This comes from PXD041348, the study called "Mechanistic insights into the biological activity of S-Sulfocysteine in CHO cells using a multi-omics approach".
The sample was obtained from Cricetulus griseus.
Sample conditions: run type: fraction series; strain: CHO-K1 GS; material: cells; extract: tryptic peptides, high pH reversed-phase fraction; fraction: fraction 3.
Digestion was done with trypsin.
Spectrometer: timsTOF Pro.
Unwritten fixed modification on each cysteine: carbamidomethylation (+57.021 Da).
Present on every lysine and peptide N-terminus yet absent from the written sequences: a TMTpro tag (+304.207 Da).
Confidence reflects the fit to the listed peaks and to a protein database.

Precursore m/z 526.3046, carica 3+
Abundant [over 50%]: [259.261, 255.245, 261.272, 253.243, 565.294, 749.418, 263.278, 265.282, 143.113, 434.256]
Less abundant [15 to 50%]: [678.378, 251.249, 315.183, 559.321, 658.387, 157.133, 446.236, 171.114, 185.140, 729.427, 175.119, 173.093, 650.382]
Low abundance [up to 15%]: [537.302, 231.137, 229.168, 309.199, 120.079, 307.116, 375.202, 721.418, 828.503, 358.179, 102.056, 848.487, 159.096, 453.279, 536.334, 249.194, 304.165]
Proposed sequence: EMLAVAVLAAER 0.99
Modified residues: only the fixed ones | Molecular formula: C63[13C]7H122N16[15N]2O20S | Precursor error: -3.8 ppm | Matched intensity: 36% | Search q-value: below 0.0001 | Neutral mass: 1575.892 Da | Residues the ladder does not order: none
Ion assignments: 102.06 -> imm. E, 175.12 -> y1, 304.17 -> y2, 375.20 -> y3, 434.26 -> b1, 446.24 -> y4, 537.30 -> a2, 559.32 -> y5, 565.29 -> b2, 650.38 -> a3, 658.39 -> y6, 678.38 -> b3, 729.43 -> y7, 749.42 -> b4, 828.50 -> y8, 848.49 -> b5